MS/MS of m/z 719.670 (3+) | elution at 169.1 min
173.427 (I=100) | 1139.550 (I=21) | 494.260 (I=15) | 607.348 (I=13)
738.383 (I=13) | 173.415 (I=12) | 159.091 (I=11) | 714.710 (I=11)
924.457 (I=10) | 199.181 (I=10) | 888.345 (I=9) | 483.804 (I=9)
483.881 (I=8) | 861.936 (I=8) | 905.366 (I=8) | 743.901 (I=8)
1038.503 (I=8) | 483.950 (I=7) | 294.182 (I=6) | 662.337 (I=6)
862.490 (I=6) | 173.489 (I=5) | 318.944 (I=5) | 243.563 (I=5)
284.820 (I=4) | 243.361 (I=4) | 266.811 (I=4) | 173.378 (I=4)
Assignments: 294.182 is y2 +FK | 494.260 is y4 +AE | 607.348 is y5 +I | 738.383 is y6 +M | 924.457 is y7 +W | 1038.503 is y8 +N | 1139.550 is y9 +T | 662.337 is y11 2+ +AI | 905.366 is b9 | 888.345 is b9-NH3 | 159.091 is immonium W
Candidates, best first: {"LGGDDFDNAITNWMIAEFK": "almost certain, 99%"}
PTMs: none
Monoisotopic mass: 2155.9885 Da
Cleavages seen: 9 of 18
Observed mass: 2155.988 Da
Residues the ladder does not order: L1-N8, A16-E17, F18-K19

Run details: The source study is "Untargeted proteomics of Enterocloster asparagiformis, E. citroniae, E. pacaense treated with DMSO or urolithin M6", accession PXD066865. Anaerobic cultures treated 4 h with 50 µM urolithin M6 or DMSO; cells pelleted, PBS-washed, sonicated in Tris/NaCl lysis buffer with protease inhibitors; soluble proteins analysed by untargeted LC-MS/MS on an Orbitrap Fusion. Experimental condition: material: cell lysate; treatment: vehicle (DMSO); time: 4 h. Protease for the digest: trypsin. Source instrument: Orbitrap Fusion.